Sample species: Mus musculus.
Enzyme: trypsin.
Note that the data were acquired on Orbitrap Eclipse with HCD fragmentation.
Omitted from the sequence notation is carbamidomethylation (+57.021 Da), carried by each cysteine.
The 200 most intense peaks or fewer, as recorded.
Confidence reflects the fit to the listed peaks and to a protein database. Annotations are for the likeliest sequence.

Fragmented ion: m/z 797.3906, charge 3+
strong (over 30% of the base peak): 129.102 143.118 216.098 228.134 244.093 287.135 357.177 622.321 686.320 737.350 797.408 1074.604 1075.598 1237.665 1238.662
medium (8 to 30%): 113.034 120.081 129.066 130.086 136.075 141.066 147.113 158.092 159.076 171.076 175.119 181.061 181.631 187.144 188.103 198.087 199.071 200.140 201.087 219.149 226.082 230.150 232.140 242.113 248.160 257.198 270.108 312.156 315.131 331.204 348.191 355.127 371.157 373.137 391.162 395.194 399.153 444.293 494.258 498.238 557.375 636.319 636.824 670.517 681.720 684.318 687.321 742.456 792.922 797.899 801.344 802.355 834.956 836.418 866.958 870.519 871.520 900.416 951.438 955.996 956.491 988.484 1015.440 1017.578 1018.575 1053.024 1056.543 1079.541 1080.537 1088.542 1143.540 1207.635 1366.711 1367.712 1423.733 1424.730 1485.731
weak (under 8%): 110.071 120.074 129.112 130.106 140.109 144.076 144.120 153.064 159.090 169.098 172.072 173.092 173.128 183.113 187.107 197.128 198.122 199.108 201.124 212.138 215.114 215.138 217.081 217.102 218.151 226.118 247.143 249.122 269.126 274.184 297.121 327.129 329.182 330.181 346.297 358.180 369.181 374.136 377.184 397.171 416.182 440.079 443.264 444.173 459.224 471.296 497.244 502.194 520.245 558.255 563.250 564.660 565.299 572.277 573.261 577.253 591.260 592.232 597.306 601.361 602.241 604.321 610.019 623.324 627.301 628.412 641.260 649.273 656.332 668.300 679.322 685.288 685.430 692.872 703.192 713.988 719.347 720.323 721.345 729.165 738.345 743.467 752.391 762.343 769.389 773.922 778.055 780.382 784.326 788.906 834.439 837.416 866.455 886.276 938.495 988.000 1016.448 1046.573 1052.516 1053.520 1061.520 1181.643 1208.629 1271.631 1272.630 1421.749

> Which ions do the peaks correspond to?
147.113 y_1 +K, 248.160 y_2 +T, 395.194 y_3 +M[Oxidation], 558.255 y_4 +Y, 686.320 y_6 +GA, 801.344 y_7 +D, 900.416 y_8 +V, 1015.440 y_9 +D, 1143.540 y_10 +K, 572.277 y_10++, 1271.631 y_11 +K, 636.319 y_11++, 692.872 y_12++ +I, 792.922 y_14++ +VT, 866.455 y_15++ +F, 988.000 y_17++ +NE, 1052.516 y_18++ +E, 216.098 b_2 +TN, 287.135 b_3 +A, 416.182 b_4 +E, 129.102 y_1-H2O, 130.086 y_1-NH3, 230.150 y_2-H2O, 377.184 y_3-H2O, 494.258 y_4-CH4SO, 565.299 y_5-CH4SO, 622.321 y_6-CH4SO, 668.300 y_6-H2O, 737.350 y_7-CH4SO, 784.326 y_7-NH3, 836.418 y_8-CH4SO, 951.438 y_9-CH4SO, 1079.541 y_10-CH4SO, 1207.635 y_11-CH4SO, 604.321 y_11-CH4SO++, 1366.711 y_12-H2O, 955.996 y_17-CH4SO++, 198.087 b_2-H2O, 199.071 b_2-NH3, 269.126 b_3-H2O, 270.108 b_3-NH3, 399.153 b_4-NH3, 641.260 b_6-H2O, 188.103 a_2, 244.093 internal-DGA, 297.121 internal-NAE-H2O, 315.131 internal-NAE, 330.181 internal-FVT-H2O, 348.191 internal-FVT, 355.127 internal-ENE-H2O, 373.137 internal-ENE, 391.162 internal-NEF, 444.173 internal-AENE, 471.296 internal-KKDV, 120.081 immonium F, 136.075 immonium Y, 130.106 y_1-H2O 13C, 217.102 b_2 13C, 623.324 y_6-CH4SO 13C, 636.824 y_11++ 13C, 687.321 y_6 13C, 802.355 y_7 13C, 837.416 y_8-CH4SO 13C, 866.958 y_15++ 13C, 956.491 y_17-CH4SO++ 13C, 1016.448 y_9 13C, 1053.024 y_18++ 13C, 1053.520 y_18++ 13C2, 1080.537 y_10-CH4SO 13C, 1208.629 y_11-CH4SO 13C, 1272.630 y_11 13C, 1367.712 y_12-H2O 13C

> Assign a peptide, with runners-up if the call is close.
TNAENEFVTIKKDVDGAYM[Oxidation]TK [high]

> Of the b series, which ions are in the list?
b2, b3 and b4.

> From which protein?
Keratin, type II cytoskeletal 1 (KRT1, P04264, Homo sapiens), residues 278 to 298.

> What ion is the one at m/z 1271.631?
The ion at m/z 1271.631 is y_11, corresponding to the last 11 residues (KKDVDGAYMTK), charge 1+.

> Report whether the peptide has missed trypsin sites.
The number of missed sites is 2: after K11 and K12.